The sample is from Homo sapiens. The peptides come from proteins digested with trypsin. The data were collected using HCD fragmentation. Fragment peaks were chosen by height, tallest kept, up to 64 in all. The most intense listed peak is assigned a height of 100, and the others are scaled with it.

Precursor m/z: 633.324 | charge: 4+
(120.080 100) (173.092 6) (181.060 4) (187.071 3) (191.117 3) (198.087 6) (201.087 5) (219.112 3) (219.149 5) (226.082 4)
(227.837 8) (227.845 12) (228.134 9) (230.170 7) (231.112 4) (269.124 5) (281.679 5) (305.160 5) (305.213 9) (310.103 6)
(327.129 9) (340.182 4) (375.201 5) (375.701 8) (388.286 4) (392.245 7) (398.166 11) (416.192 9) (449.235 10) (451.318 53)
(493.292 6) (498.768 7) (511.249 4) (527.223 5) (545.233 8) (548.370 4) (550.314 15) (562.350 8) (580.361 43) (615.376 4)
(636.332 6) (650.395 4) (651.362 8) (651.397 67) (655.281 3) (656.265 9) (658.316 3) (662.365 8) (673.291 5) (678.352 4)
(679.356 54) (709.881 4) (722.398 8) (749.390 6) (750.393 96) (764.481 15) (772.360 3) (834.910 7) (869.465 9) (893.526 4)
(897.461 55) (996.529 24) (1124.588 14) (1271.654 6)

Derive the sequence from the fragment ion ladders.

The neutral mass calculated from the precursor m/z 633.324 and charge 4+ is 2529.267 Da.

y series from the C-terminal end, starting value H2O + H+ (19.018):
y1 451.318: +432.300 = K(+304.21)
y2 580.361: +129.043 = E
y3 651.397: +71.036 = A
y4 764.481: +113.084 = L/I
y5 893.526: +129.045 = E
Difference between MH+ and the last y ion: 1636.75 = an unassigned stretch

b series from the N-terminal end, starting value H+ (1.007):
b1 392.245: +391.238 = S with the terminal +304.21
b2 493.292: +101.047 = T
b3 550.314: +57.022 = G
b4 679.356: +129.042 = E
b5 750.393: +71.037 = A
b6 897.461: +147.068 = F
b7 996.529: +99.068 = V
b8 1124.588: +128.059 = Q
b9 1271.654: +147.066 = F

Given the precursor mass, the b ion at 1271.654 and the y ion at 893.526 break bonds that are 366.10 apart: an unassigned stretch

From these steps alone: [TMTpro]-STGEAFVQF<366.10>ELAEK[TMTpro]. L stands for leucine or isoleucine, which have the same mass.

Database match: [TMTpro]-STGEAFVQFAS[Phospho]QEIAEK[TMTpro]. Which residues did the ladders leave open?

AS[Phospho]Q weighs 366.094, for the gap of 366.10.
The whole peptide comes to 2529.265 Da, against 2529.267 measured.

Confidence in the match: 0.99
Annotated peaks:
m/z 451.318: y1
m/z 580.361: y2
m/z 651.397: y3
m/z 764.481: y4
m/z 893.526: y5
m/z 392.245: b1
m/z 493.292: b2
m/z 550.314: b3
m/z 679.356: b4
m/z 750.393: b5
m/z 897.461: b6
m/z 996.529: b7
m/z 1124.588: b8
m/z 1271.654: b9
m/z 562.350: y2-H2O
m/z 281.679: y2-H2O++
m/z 651.362: a4
m/z 722.398: a5
m/z 869.465: a6
m/z 173.092: internal-EA-CO
m/z 187.071: internal-GE
m/z 191.117: internal-AF-CO
m/z 201.087: internal-EA
m/z 219.112: internal-AF
m/z 228.134: internal-VQ
m/z 375.201: internal-FVQ
m/z 120.080: immonium F
m/z 305.213: cleaved tag